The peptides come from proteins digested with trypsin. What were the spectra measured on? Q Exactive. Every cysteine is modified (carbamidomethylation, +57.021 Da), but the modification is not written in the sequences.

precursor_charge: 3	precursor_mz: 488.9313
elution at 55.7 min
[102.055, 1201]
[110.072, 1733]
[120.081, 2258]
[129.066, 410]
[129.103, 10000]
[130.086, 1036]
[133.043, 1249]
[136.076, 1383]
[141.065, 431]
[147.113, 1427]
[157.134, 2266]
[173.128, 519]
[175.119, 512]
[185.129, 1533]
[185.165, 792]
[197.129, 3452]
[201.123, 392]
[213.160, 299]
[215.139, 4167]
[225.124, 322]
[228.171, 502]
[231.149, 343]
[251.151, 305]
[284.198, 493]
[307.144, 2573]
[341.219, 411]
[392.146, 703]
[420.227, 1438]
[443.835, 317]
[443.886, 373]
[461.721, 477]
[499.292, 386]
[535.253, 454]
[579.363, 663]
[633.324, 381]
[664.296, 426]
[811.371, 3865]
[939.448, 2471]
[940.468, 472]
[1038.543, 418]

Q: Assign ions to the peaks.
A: 102.055 a1+, 120.081 F immonium, 129.103 y1-H2O+, 130.086 y1-NH3+, 133.043 C(cam) immonium, 147.113 y1+, 157.134 LA-CO internal, 185.129 LA internal, 185.165 LV-CO internal, 213.160 LV internal, 215.139 a2+, 225.124 b2-H2O+, 228.171 VK internal, 284.198 ALV internal, 307.144 y2+, 392.146 FED internal, 420.227 y3+, 461.721 y7-NH3++, 535.253 y4+, 664.296 y5+, 811.371 y6+, 939.448 y7+, 1038.543 y8+

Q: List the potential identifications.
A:
1. ELALVKFEDLCK (prob. 99%)

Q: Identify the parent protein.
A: Tetratricopeptide repeat protein (FUT82_08490, A0AAE6ITK8, Treponema phagedenis), residues 454 to 465 (shared; other genes: 1).

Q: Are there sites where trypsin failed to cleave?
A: 1 left uncut: after K6.